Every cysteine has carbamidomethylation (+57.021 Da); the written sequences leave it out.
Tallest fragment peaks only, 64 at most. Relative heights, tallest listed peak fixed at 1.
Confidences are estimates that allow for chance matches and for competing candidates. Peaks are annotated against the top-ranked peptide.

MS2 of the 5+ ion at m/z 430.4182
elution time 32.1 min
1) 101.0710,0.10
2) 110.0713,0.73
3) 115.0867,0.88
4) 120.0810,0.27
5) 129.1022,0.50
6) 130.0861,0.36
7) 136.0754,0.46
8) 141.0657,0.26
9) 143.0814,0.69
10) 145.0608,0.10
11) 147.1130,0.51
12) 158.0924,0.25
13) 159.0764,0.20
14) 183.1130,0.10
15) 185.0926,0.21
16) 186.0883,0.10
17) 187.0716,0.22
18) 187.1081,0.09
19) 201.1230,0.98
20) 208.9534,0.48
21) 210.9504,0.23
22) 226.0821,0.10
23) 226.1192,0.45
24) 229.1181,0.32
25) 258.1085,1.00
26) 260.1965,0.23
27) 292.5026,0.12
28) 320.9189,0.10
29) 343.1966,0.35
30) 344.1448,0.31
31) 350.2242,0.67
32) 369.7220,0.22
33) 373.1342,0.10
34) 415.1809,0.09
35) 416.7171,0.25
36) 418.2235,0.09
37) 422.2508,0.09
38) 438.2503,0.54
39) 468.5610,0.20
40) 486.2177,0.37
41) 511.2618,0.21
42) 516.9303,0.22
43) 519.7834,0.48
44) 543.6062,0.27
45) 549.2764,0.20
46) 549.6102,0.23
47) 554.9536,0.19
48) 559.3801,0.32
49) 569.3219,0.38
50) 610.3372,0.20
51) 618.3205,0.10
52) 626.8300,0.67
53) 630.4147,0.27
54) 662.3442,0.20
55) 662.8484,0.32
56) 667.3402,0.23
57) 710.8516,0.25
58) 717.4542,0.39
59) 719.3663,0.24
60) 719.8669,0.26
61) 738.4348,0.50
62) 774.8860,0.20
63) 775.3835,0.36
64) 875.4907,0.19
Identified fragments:
147.1130  y1
260.1965  y2
738.4348  y6
369.7220  y6^2+
875.4907  y7
438.2503  y7^2+
292.5026  y7^3+
519.7834  y8^2+
569.3219  y9^2+
626.8300  y10^2+
418.2235  y10^3+
662.3442  y11^2+
719.3663  y12^2+
554.9536  y14^3+
143.0814  b2
258.1085  b3
486.2177  b5
129.1022  y1-H2O
130.0861  y1-NH3
618.3205  y10-NH3^2+
710.8516  y12-NH3^2+
774.8860  y13-NH3^2+
115.0867  a2
158.0924  internal-NA-CO
159.0764  internal-AD-CO
186.0883  internal-NA
187.0716  internal-AD
201.1230  internal-DI-CO
226.1192  internal-PQ
229.1181  internal-DI
344.1448  internal-DID
415.1809  internal-ADID
101.0710  imm(Q)
110.0713  imm(H)
136.0754  imm(Y)
662.8484  y11^2+ isotope
719.8669  y12^2+ isotope
775.3835  y13-NH3^2+ isotope
What it could be: {"AADIDPQNADVYHHRGQLK": "very high"}
Modified residues: none
Calculated monoisotopic mass: 2147.0508 Da
Precursor mass error: +1.8 ppm
Matched intensity: 70%
Cleavages seen: 12 of 18
Source protein: Mitochondrial import receptor subunit TOM70 (TOMM70, O94826)
Location: 393-411
Neutral mass: 2147.055 Da
Order taken from the database: I4-D5, P6-Q7, H14-Q17

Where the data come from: Organism: Homo sapiens. Sample conditions: method: Q Exactive, LC-MS/MS. Fragmentation by HCD.